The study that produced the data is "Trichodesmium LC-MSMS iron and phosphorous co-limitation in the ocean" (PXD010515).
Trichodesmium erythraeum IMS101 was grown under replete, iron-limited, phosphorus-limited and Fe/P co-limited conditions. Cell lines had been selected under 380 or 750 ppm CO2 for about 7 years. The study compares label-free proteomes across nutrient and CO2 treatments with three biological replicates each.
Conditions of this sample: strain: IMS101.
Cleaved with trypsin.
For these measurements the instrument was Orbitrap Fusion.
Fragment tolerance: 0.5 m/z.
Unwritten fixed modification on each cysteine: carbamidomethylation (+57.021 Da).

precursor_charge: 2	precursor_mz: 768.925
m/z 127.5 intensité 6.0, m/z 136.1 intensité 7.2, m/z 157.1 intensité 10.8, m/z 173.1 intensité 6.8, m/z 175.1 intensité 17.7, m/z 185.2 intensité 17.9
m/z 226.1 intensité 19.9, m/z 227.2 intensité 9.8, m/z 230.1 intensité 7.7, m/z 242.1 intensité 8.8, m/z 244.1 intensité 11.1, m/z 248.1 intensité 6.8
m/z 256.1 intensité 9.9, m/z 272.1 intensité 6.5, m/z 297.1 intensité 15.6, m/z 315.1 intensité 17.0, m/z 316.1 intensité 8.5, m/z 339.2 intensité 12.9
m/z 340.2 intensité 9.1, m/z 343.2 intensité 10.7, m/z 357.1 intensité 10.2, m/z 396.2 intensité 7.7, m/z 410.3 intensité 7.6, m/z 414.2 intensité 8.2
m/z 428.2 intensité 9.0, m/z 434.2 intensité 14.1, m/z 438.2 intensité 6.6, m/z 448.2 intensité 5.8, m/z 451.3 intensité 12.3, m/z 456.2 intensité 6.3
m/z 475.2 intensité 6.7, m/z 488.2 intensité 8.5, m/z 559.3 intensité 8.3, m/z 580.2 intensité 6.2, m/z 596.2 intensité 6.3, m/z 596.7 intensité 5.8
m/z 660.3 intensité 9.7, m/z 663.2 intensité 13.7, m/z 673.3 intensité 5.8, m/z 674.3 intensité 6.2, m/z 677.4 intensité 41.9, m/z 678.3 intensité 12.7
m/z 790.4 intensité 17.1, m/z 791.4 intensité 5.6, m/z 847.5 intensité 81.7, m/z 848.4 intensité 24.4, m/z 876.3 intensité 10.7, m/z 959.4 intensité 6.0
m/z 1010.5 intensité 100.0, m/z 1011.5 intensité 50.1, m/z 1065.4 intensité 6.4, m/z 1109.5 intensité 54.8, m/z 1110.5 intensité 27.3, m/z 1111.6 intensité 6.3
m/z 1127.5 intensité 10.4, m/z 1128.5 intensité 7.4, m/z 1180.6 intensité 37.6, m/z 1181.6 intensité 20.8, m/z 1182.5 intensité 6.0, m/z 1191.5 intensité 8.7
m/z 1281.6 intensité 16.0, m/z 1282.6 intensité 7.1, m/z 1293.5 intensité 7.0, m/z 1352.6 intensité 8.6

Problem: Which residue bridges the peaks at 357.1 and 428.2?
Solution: Between the peaks lies a gap of 71.1, matching alanine (A), for which the residue mass is 71.0.

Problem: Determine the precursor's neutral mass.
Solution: Take the m/z, subtract 1.00728, multiply what remains by 2, and you get 1535.835 Da.

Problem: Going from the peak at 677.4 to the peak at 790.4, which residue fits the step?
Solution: Difference 113.0, in line with leucine or isoleucine (L/I) (residue mass 113.1).

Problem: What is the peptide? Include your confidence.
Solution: IAATAVYGLPELYR (prob. 0.99)

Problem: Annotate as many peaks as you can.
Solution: Imm-Y (136.1), a2 or y1-H2O (157.1), y1 (175.1), b2 (185.2), b3 (256.1), b4-H2O (339.2), b4 (357.1), b5-H2O (410.3), b5 (428.2), y3-NH3 (434.2), y3 (451.3), y4 (580.2), y5-NH3 (660.3), y5 (677.4), y5 iso1 (678.3), y6 (790.4), y6 iso1 (791.4), y7 (847.5), y7 iso1 (848.4), y8 (1010.5), y8 iso1 (1011.5), y9 (1109.5), y9 iso1 (1110.5), y10 (1180.6), y10 iso1 (1181.6), y11 (1281.6), y11 iso1 (1282.6), y12 (1352.6)

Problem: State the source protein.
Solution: N-acetyl-gamma-glutamyl-phosphate reductase (argC, Q110V5), residues 128 to 141.

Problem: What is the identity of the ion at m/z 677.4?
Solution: Assignment for m/z 677.4: y5, i.e. the last 5 residues (PELYR), charge 1+.

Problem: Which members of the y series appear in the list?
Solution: y1, y3, y4, y5, y6, y7, y8, y9, y10, y11 and y12.